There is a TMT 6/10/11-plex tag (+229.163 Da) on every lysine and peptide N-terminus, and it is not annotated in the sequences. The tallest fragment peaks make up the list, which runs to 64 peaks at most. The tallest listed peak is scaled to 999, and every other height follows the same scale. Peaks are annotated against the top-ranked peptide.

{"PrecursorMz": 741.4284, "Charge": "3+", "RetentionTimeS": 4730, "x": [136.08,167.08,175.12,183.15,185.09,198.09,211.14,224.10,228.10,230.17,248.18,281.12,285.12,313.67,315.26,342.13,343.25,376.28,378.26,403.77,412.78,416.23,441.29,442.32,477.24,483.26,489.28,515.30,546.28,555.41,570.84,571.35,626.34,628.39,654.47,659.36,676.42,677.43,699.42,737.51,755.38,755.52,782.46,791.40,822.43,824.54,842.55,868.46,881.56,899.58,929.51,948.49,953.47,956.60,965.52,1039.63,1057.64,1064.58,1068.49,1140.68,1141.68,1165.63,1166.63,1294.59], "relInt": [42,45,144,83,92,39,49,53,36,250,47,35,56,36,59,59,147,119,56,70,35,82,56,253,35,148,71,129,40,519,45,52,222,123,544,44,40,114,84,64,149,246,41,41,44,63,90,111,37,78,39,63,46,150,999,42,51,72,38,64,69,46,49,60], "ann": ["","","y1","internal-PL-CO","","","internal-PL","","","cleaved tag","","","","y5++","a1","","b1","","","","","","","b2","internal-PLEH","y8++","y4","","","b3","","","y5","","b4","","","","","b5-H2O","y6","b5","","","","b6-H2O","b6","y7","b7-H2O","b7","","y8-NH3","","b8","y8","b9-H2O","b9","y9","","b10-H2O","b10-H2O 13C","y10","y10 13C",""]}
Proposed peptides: {"IVLVTSGGTTVPLEHNTVR": "99%"}
Mods: only the fixed ones; Theoretical neutral mass: 2221.2633 Da; Error: +0.0 ppm; Intensity explained: 72%; Backbone bonds with an ion: 16 of 18; Species: Drosophila melanogaster; Precursor neutral mass: 2221.263 Da

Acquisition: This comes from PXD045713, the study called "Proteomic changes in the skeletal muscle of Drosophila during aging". This sample is of Drosophila melanogaster origin. The sample: run type: fraction series; strain: w1118; material: thorax (skeletal muscle), male; mixed conditions: age 1 week and 8 weeks; fraction: 9. The digestion used trypsin. Fragmentation was carried out by HCD, with Orbitrap Fusion as the instrument.